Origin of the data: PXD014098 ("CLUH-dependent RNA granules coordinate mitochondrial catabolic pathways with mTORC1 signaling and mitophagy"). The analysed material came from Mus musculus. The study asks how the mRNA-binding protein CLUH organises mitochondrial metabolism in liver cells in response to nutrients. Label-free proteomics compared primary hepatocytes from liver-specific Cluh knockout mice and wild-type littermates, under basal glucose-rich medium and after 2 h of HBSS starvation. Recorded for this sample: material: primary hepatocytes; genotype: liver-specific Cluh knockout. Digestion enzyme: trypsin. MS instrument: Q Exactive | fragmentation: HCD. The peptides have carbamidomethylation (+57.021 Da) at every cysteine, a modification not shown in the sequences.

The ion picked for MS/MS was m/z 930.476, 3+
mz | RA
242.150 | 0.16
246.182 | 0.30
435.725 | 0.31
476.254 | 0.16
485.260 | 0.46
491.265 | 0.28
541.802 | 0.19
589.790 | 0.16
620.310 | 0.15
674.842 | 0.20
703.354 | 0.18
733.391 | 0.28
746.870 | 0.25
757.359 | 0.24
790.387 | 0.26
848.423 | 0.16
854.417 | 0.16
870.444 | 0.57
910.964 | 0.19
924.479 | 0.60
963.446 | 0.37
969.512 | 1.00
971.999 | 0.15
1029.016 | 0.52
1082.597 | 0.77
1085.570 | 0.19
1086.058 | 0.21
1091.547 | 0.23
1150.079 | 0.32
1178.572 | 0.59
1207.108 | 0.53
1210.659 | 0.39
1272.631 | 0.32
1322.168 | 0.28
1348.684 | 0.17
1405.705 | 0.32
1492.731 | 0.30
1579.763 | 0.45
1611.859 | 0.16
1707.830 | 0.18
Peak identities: 246.182 y2 | 491.265 y4 | 620.310 y5 | 733.391 y6 | 848.423 y7 | 963.446 y8 | 1091.547 y9 | 1178.572 y10 | 589.790 y10²⁺ | 1348.684 y12 | 674.842 y12²⁺ | 1405.705 y13 | 703.354 y13²⁺ | 1492.731 y14 | 746.870 y14²⁺ | 1579.763 y15 | 790.387 y15²⁺ | 1707.830 y16 | 854.417 y16²⁺ | 910.964 y17²⁺ | 757.359 b7 | 870.444 b8 | 435.725 b8²⁺ | 969.512 b9 | 485.260 b9²⁺ | 1082.597 b10 | 541.802 b10²⁺ | 1210.659 b11 | 1611.859 b16 | 1029.016 b20²⁺ | 1085.570 b21²⁺ | 1150.079 b22²⁺ | 1207.108 b23²⁺ | 1272.631 b24²⁺ | 1322.168 b25²⁺ | 476.254 b9-H2O²⁺ | 924.479 parent-H2O³⁺ | 242.150 QI internal
What it could be:
  GTGREQQIVIQSSGGLSKDDIENMVK (confidence 99%)
Mods: none
Theoretical neutral mass: 2788.4025 Da
Explained intensity: 97%
Source protein: Stress-70 protein, mitochondrial (Hspa9, P38647)
Protein positions: 538-563
Observed mass: 2788.406 Da
Residues the ladder does not order: G1-Q7, G15-L16